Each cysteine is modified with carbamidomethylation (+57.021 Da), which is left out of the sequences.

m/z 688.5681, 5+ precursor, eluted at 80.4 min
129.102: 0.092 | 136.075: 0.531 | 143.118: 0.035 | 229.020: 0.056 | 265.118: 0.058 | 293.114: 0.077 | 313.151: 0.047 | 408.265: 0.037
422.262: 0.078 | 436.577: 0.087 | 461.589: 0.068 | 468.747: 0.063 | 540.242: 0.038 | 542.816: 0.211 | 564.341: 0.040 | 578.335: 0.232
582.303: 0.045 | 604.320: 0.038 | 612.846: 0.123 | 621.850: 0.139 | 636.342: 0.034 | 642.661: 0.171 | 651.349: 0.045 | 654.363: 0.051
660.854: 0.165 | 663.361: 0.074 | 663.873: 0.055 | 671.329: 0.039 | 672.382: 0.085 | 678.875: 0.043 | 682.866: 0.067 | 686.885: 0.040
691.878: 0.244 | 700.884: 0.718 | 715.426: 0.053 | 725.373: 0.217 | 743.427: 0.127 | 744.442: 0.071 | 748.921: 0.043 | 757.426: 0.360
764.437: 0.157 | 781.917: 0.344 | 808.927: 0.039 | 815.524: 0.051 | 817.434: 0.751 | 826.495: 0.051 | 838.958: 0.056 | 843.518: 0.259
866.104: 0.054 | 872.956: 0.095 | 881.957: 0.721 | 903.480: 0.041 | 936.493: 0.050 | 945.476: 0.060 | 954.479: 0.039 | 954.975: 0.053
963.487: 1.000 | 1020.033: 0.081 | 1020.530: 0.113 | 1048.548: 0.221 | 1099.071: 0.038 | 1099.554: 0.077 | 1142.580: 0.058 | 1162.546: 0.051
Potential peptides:
1. KGLFRAAVPSGASTGIYEALELRDGDKQRYLG [secure, 99%]
Modified residues: none; Molecular formula: C152H244N44O47; Precursor mass error: -0.4 ppm; Bond coverage: 15 of 31; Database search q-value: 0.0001
Fragment ions:
129.102: 0.092 = unassigned | 136.075: 0.531 = immonium Y | 143.118: 0.035 = unassigned | 229.020: 0.056 = unassigned | 265.118: 0.058 = YE-CO internal | 293.114: 0.077 = YE internal | 313.151: 0.047 = PSGA internal | 408.265: 0.037 = unassigned
422.262: 0.078 = b8++ | 436.577: 0.087 = unassigned | 461.589: 0.068 = unassigned | 468.747: 0.063 = y8++ | 540.242: 0.038 = unassigned | 542.816: 0.211 = b11++ | 564.341: 0.040 = unassigned | 578.335: 0.232 = b12++
582.303: 0.045 = unassigned | 604.320: 0.038 = unassigned | 612.846: 0.123 = b13-H2O++ | 621.850: 0.139 = b13++ | 636.342: 0.034 = y5+ | 642.661: 0.171 = y16+++ | 651.349: 0.045 = unassigned | 654.363: 0.051 = unassigned
660.854: 0.165 = y11++ | 663.361: 0.074 = unassigned | 663.873: 0.055 = unassigned | 671.329: 0.039 = unassigned | 672.382: 0.085 = unassigned | 678.875: 0.043 = unassigned | 682.866: 0.067 = unassigned | 686.885: 0.040 = unassigned
691.878: 0.244 = b15-H2O++ | 700.884: 0.718 = b15++ | 715.426: 0.053 = unassigned | 725.373: 0.217 = y12++ | 743.427: 0.127 = unassigned | 744.442: 0.071 = unassigned | 748.921: 0.043 = unassigned | 757.426: 0.360 = b16++
764.437: 0.157 = y6+ | 781.917: 0.344 = y13++ | 808.927: 0.039 = y14-NH3++ | 815.524: 0.051 = a8+ | 817.434: 0.751 = y14++ | 826.495: 0.051 = b8-NH3+ | 838.958: 0.056 = b17++ | 843.518: 0.259 = b8+
866.104: 0.054 = y24+++ | 872.956: 0.095 = y15-H2O++ | 881.957: 0.721 = y15++ | 903.480: 0.041 = b18++ | 936.493: 0.050 = y8+ | 945.476: 0.060 = unassigned | 954.479: 0.039 = y16-H2O++ | 954.975: 0.053 = y16-NH3++
963.487: 1.000 = y16++ | 1020.033: 0.081 = y17++ | 1020.530: 0.113 = y17++ iso1 | 1048.548: 0.221 = y18++ | 1099.071: 0.038 = y19++ | 1099.554: 0.077 = unassigned | 1142.580: 0.058 = y20++ | 1162.546: 0.051 = unassigned

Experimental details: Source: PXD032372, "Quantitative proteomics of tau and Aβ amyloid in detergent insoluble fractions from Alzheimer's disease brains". The sample is from Homo sapiens. Conditions of this sample: material: frontal cortex; clinical group: Alzheimer's disease. Digested with Lys-N. Fragmentation by HCD; spectra measured on Orbitrap Eclipse.